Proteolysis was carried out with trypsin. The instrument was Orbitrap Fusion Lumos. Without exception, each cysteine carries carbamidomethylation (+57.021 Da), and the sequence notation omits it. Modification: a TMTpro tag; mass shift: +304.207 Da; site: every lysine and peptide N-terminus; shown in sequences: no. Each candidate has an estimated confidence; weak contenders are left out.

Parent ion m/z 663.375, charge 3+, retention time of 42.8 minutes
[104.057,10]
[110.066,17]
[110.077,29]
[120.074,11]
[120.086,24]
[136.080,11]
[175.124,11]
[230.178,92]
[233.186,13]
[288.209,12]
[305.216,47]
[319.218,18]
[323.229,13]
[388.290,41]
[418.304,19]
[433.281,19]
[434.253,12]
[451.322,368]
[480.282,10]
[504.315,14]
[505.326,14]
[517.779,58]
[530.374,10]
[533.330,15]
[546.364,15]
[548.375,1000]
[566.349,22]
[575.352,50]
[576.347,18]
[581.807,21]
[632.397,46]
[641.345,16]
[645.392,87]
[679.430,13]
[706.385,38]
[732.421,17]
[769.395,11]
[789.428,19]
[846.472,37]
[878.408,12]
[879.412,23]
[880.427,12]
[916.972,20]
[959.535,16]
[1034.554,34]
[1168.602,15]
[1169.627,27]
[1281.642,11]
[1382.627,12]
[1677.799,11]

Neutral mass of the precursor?
1987.103 Da, obtained as 3 × (m/z − 1.00728).

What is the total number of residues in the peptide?
The peptide has 11 residues.

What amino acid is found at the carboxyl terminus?
Lysine (K).

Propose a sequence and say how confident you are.
TRDELDQFLDK
Confidence: 99%
Close rivals: none

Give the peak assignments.
451.322: y1+, 566.349: y2+, 679.430: y3+, 1034.554: b6+, 517.779: b6++, 581.807: b7++, 769.395: b10++, 305.216: intact tag

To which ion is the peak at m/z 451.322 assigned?
The signal at m/z 451.322 is annotated y1+: the last residue (K), charge 1+.